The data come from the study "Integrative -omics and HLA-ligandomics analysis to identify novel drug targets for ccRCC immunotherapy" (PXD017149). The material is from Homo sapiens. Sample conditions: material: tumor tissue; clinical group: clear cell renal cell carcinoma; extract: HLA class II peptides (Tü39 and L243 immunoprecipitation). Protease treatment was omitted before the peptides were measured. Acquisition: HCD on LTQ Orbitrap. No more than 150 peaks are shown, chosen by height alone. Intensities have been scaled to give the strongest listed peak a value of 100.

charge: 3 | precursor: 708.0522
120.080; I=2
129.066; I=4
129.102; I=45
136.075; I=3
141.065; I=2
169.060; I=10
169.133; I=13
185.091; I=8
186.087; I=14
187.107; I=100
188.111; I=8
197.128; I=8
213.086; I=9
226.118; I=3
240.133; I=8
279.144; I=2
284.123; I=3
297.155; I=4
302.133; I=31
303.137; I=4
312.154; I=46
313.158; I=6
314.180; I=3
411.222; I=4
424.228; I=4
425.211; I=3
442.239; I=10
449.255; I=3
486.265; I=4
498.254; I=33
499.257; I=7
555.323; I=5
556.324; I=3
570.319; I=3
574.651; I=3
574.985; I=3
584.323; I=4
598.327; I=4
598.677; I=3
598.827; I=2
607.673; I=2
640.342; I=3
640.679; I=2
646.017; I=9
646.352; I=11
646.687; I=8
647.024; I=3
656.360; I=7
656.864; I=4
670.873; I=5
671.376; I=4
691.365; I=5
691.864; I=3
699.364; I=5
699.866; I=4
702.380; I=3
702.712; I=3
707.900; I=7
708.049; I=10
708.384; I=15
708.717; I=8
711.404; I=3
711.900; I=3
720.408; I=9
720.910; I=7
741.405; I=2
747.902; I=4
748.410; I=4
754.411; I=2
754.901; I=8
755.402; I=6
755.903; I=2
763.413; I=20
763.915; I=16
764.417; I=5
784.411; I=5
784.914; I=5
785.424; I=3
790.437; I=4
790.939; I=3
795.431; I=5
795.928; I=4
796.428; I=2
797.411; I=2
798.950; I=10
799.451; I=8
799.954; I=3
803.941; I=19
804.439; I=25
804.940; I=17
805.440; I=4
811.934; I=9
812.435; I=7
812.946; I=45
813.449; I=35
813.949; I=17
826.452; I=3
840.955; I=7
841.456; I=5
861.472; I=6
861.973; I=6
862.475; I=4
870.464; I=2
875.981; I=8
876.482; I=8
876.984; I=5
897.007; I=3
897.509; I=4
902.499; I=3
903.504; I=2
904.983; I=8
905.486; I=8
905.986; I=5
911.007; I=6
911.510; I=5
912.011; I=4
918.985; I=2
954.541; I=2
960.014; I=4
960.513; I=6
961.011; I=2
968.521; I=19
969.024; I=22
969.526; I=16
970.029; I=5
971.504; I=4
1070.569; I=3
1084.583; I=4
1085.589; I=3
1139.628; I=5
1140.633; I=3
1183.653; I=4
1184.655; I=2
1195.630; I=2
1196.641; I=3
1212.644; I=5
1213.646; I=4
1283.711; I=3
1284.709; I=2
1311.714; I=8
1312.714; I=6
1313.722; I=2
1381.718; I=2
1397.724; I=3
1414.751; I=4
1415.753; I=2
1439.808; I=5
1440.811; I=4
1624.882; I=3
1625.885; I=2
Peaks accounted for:
187.107 y2
302.133 y3
498.254 y5
784.411 y14^2
840.955 y15^2
904.983 y16^2
646.352 y17^3
186.087 b2
314.180 b3
442.239 b4
555.323 b5
741.405 b6
897.509 b7
449.255 b7^2
1139.628 b9
570.319 b9^2
1196.641 b10
1397.724 b12
699.364 b12^2
763.413 b13^2
1624.882 b14
812.946 b14^2
861.472 b15^2
911.007 b16^2
968.521 b17^2
284.123 y3-H2O
960.513 y17-NH3^2
169.060 b2-NH3
297.155 b3-NH3
424.228 b4-H2O
425.211 b4-NH3
754.411 b13-H2O^2
754.901 b13-NH3^2
803.941 b14-H2O^2
804.439 b14-NH3^2
902.499 b16-NH3^2
960.014 b17-NH3^2
702.380 p-NH3^3
708.049 p^3
169.133 int. VP-CO
185.091 int. DP-CO
197.128 int. VP
213.086 int. DP
312.154 int. PVD
411.222 int. VPVD
556.324 int. KQIW
188.111 y2 iso1
303.137 y3 iso1
313.158 int. PVD iso1
499.257 y5 iso1
646.687 y17^3 iso1
647.024 y17^3 iso2
699.866 b12^2 iso1
702.712 p-NH3^3 iso1
708.384 p^3 iso1
708.717 p^3 iso2
755.402 b13-NH3^2 iso1
755.903 b13-NH3^2 iso2
763.915 b13^2 iso1
764.417 b13^2 iso2
784.914 y14^2 iso1
804.940 b14-NH3^2 iso1
805.440 b14-NH3^2 iso2
813.449 b14^2 iso1
813.949 b14^2 iso2
841.456 y15^2 iso1
861.973 b15^2 iso1
862.475 b15^2 iso2
905.486 y16^2 iso1
905.986 y16^2 iso2
911.510 b16^2 iso1
912.011 b16^2 iso2
961.011 y17-NH3^2 iso1
969.024 b17^2 iso1
969.526 b17^2 iso2
970.029 b17^2 iso3
1140.633 b9 iso1
1625.885 b14 iso1
Proposed sequence: GQKQIWRIEGSNKVPVDPA (confidence 99%)
PTMs: none | Theoretical neutral mass: 2121.1331 Da | Bonds covered: 14 of 18 | Protein match: Gelsolin (GSN, P06396) | Residues: 445-463 | Species: Homo sapiens | Observed mass: 2121.135 Da | Stretches of unproven order: G1-Q2, I8-E9, S11-N12, P18-A19